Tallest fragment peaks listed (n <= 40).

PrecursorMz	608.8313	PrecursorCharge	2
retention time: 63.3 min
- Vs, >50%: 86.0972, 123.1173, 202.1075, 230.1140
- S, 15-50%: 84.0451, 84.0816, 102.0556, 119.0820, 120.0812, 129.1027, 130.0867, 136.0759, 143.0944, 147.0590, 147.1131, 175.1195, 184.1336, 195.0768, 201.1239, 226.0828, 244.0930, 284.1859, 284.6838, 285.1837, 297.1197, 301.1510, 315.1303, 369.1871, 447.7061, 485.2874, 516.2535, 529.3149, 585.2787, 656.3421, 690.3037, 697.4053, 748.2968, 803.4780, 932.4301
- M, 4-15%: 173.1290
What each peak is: 175.1195 y1 +R, 803.4780 y7, 244.0930 b2 +EN, 315.1303 b3 +A, 226.0828 b2-H2O, 297.1197 b3-H2O, 102.0556 a1, 84.0451 Imm-E-H2O, 86.0972 Imm-L/I
Peptide call: ENAVSDILTVR
Certainty: leaning
Other candidates: TQAAFPAPWVK at M+1 [doubtful]
More than one sequence is compatible with the scan.

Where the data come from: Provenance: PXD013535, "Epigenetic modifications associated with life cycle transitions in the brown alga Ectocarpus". The sample material stems from Ectocarpus siliculosus. Peptides were generated by digestion with trypsin. Setup: Q Exactive HF-X, HCD.